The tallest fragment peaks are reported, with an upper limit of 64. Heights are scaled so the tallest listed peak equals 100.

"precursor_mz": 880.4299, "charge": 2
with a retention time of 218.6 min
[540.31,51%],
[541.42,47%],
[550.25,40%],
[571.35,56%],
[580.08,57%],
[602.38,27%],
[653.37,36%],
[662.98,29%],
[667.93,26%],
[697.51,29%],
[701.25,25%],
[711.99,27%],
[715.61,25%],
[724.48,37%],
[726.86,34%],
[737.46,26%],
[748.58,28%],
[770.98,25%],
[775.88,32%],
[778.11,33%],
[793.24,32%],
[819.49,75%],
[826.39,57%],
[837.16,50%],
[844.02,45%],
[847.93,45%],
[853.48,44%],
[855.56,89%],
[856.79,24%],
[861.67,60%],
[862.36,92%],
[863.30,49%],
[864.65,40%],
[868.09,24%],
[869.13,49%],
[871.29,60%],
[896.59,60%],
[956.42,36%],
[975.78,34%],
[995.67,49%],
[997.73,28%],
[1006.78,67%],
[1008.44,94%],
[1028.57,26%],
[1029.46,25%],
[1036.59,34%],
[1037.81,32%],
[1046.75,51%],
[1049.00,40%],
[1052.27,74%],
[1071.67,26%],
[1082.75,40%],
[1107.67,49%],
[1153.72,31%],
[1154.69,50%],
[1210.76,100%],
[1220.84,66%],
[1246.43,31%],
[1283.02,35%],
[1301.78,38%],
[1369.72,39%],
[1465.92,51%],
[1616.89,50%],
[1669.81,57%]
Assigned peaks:
1210.76  y_12
1220.84  b_13
871.29  p-H2O^2+
896.59  y_8
540.31  y_4
1107.67  b_12
995.67  y_9
1082.75  y_10
550.25  b_5
864.65  b_9
724.48  y_6
653.37  y_5
1036.59  b_11
1153.72  y_11
737.46  a_8
First choice: YDLSAGASVTAALFDMK (99%)
PTMs: none | Molecular formula: C78H122N18O26S | Precursor error: -2.6 ppm | Bonds covered: 8 of 16 | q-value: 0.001 | Measured neutral mass: 1758.845 Da | Residues the ladder does not order: Y1-A5, T10-A11, F14-K17

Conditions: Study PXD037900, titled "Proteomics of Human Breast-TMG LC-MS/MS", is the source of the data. The study characterises the proteome of decellularized normal human breast tissue extracellular matrix and the tissue matrix gel hydrogel derived from it, to check that the hydrogel preserves native matrix proteins, especially collagens. Breast tissue from two mastectomy patients was decellularized, freeze-dried and analysed by LC-MS/MS. These runs cover the decellularized matrix samples. Sample details: organism: Homo sapiens; material: decellularized breast tissue extracellular matrix; method: nanoLC-MS/MS, LTQ-Orbitrap Elite. The protease used was trypsin. Acquired with CID fragmentation. The fragment scans are low resolution (about ±0.5 m/z).